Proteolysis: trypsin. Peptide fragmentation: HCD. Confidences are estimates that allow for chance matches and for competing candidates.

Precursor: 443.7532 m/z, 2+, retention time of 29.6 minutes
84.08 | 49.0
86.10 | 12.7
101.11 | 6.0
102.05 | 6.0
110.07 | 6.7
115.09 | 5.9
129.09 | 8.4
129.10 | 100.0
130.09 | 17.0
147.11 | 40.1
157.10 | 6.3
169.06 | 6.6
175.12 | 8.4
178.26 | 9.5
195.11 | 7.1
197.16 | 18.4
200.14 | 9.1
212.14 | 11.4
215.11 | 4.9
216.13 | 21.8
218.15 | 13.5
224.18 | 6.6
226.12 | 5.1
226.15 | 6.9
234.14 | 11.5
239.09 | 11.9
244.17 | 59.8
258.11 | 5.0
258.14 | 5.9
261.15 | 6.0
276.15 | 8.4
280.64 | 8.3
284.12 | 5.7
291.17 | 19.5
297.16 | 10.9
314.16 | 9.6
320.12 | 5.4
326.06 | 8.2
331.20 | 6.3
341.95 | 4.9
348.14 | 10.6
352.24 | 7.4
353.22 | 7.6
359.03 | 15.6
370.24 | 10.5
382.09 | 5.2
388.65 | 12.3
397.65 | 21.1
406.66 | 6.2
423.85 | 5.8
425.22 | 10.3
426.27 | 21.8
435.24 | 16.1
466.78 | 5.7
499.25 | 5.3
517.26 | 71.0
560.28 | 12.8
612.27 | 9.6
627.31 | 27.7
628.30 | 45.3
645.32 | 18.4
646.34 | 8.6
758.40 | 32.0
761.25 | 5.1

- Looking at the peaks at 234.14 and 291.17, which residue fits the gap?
  Spacing 57.03 -> glycine (G), residue mass 57.02.

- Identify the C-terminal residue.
  K, lysine.

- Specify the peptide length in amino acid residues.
  It has 8 residues.

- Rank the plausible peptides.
  KIQPEGSK (firm, 99%)

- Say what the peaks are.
  Imm-K-17: 84.08
Imm-L/I: 86.10
a1: 101.11
Imm-E: 102.05
y1-18: 129.10
y1-17: 130.09
y1: 147.11
y2-18: 216.13
b2-18: 224.18
y2: 234.14
internal PEG: 284.12
y3: 291.17
y6-18^2: 314.16
b3-18: 352.24
b3-17: 353.22
b3: 370.24
precursor-17^2: 435.24
y5-18: 499.25
y5: 517.26
y6-18: 627.31
y6-17: 628.30
y6: 645.32
y7: 758.40

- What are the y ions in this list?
  y1, y2, y3, y5, y6 and y7.